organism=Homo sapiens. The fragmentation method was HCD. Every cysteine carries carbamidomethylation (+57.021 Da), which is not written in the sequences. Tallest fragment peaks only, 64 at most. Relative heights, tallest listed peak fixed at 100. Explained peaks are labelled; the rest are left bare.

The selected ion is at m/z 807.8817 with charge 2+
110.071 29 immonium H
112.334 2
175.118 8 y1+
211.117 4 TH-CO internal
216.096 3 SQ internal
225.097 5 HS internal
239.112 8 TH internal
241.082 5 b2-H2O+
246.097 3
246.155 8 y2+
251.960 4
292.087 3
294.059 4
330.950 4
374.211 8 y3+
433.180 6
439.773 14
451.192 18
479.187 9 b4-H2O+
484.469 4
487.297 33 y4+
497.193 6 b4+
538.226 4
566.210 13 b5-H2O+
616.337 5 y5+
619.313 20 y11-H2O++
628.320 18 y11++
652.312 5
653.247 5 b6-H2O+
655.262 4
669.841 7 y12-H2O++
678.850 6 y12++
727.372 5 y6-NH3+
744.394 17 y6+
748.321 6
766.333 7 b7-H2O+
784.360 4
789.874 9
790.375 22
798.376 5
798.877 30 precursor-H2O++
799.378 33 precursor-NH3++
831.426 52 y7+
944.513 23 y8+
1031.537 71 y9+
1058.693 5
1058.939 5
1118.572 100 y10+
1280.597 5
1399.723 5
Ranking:
#1 EETHSSLSQELQAR | very strong
Elemental formula: C65H107N21O27
Calculated mass: 1613.7645 Da
Mass error: -9.7 ppm
Matched intensity: 79%
Protein's organism: Homo sapiens
Measured neutral mass: 1613.749 Da
Stretches of unproven order: none